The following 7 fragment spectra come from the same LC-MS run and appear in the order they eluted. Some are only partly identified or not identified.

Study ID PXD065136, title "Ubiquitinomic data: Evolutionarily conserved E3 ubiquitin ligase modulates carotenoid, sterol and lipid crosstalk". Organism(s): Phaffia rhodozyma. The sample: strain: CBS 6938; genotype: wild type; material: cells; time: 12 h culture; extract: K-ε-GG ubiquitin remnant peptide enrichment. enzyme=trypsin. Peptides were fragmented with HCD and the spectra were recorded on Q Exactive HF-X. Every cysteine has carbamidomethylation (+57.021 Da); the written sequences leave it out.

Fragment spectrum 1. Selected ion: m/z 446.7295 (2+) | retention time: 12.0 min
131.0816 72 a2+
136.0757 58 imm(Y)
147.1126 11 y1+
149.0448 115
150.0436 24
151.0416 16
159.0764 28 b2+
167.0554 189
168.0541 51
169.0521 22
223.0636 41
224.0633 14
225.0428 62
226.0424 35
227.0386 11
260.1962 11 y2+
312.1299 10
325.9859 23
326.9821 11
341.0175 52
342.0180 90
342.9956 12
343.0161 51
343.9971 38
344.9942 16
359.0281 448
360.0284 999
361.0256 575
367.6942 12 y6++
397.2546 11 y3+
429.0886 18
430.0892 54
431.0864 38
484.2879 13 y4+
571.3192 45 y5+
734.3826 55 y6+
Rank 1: SAYSSHLK [90%]
Chemical formula: C39H61N11O13; Protein match: 40s ribosomal protein s19 (A0A0F7SGS6); Order not shown by the fragments: S1-A2

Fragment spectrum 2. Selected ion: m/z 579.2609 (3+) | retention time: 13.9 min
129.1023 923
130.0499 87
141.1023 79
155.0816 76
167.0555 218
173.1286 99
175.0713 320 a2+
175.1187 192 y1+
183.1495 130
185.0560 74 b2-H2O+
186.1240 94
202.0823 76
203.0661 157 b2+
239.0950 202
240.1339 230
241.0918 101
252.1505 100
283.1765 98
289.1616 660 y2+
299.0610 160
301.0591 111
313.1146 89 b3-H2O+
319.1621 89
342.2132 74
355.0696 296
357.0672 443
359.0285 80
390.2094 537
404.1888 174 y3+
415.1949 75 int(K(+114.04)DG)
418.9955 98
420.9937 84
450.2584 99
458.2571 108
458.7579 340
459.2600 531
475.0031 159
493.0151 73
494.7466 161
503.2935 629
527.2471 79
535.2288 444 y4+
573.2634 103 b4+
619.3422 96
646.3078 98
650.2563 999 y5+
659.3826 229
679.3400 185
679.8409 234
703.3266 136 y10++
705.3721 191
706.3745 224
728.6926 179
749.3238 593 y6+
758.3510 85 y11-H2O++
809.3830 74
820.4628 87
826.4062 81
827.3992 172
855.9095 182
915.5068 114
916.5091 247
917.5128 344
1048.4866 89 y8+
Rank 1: DSQK(+114.04)DGK(+114.04)VDMDNR [90%]
Chemical formula: C66H110N24O29S; Protein match: Sterol 24-C-methyltransferase (A0A0F7SW91); Order not shown by the fragments: D1-S2, G6-K7

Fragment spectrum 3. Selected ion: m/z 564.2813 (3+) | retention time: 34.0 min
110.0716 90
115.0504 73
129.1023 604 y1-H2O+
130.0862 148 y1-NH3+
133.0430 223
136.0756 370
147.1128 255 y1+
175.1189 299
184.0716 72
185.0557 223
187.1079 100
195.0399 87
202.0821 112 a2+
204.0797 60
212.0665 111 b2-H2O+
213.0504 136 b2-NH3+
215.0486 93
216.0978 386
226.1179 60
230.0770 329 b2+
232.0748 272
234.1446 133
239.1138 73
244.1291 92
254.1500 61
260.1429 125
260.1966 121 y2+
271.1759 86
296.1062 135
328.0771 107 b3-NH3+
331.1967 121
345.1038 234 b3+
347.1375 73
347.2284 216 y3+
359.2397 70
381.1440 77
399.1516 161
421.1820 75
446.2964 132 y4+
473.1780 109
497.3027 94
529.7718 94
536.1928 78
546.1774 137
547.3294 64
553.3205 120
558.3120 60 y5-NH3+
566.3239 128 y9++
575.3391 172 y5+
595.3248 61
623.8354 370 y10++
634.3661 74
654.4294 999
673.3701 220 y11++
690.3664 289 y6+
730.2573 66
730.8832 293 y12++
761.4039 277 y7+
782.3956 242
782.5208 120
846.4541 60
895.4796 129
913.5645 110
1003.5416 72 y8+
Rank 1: DNDVDKK(+114.04)ADEVSLK selected as M+1 [90%]; else DNDVDK(+114.04)KADEVSLK selected as M+1 [10%]
Chemical formula: C69H116N20O29; Order not shown by the fragments: D1-N2

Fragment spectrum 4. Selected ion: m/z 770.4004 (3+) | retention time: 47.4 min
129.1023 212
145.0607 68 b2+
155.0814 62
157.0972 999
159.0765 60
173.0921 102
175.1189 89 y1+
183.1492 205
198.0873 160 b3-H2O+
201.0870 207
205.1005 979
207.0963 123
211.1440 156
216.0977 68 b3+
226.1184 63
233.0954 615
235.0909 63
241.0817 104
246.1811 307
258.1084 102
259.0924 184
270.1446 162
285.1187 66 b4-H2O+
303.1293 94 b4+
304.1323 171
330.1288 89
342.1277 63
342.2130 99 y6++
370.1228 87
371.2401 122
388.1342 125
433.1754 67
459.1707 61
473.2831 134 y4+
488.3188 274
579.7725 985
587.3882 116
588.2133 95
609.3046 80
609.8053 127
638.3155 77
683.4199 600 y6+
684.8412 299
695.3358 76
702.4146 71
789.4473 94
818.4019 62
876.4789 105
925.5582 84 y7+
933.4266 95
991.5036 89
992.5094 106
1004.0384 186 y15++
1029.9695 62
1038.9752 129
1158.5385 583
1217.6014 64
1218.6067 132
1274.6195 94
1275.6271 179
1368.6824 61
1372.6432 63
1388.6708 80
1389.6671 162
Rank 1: GSASPLEK(+114.04)EQNEK(+114.04)PLGLQR [35%]; else another sequence or form [65%]

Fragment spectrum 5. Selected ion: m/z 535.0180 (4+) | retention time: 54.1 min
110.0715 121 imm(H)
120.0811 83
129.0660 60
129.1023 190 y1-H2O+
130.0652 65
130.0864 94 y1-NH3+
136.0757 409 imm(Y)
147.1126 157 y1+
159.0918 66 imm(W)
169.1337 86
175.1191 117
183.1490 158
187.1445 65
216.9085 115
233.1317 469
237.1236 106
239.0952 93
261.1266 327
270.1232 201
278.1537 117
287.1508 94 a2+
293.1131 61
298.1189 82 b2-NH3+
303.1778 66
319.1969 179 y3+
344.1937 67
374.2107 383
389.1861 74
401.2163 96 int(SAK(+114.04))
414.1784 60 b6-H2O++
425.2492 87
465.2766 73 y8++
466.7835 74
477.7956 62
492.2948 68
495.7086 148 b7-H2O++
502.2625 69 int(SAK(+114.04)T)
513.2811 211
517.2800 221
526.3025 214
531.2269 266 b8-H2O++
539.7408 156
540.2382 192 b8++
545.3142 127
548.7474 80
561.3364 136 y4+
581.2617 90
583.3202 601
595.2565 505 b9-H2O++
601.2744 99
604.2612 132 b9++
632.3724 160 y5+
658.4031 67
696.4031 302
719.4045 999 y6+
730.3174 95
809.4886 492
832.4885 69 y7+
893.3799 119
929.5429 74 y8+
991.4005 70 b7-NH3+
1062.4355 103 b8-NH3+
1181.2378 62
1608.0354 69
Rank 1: QWYETHYAQPLSAK(+114.04)TAK selected as M+1 [99%]
Chemical formula: C97H142N26O29; Protein match: 40S ribosomal protein S8 (A0A0F7SIM7); Order not shown by the fragments: Q1-A8, T15-A16

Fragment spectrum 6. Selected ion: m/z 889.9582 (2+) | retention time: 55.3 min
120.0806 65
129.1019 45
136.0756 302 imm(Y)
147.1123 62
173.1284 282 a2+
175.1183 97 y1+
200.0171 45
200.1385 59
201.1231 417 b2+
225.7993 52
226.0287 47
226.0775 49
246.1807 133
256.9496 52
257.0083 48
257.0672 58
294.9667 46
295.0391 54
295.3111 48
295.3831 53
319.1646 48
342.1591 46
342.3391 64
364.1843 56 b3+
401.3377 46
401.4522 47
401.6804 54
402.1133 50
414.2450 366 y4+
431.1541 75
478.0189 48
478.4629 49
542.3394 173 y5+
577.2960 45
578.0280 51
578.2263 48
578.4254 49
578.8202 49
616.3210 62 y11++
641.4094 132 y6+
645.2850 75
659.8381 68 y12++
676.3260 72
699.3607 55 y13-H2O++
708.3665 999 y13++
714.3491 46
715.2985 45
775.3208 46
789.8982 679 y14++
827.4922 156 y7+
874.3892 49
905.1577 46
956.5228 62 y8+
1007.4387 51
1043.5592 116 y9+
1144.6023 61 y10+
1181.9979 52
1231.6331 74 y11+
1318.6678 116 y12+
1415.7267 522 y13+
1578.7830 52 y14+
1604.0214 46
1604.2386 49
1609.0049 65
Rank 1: TVYPSSTSEWVKPAAR [99%]
Chemical formula: C80H123N21O25; Protein match: Eukaryotic translation initiation factor 3 subunit K (A0A0F7ST64); Order not shown by the fragments: T1-V2, P13-A15

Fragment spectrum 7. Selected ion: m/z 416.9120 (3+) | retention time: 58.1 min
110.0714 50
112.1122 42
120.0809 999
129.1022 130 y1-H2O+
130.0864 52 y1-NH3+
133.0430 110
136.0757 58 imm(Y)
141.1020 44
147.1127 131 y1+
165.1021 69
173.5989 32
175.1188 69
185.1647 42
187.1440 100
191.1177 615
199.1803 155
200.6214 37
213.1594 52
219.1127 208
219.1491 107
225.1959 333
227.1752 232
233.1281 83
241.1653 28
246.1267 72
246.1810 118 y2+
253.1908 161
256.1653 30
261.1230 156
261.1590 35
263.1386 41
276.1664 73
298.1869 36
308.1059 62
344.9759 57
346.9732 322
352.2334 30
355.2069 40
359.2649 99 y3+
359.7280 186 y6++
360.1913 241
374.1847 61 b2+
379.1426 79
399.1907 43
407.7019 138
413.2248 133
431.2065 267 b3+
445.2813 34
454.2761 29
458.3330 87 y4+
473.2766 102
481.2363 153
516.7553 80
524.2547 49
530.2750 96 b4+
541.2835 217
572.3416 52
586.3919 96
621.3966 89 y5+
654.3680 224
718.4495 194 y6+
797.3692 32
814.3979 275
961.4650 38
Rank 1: K(+114.04)MGVPYVIVK selected as M+1 [99%]
Chemical formula: C58H98N14O14S; Protein match: 60S ribosomal protein L8 (A0A0F7SPL4); Order not shown by the fragments: K1-M2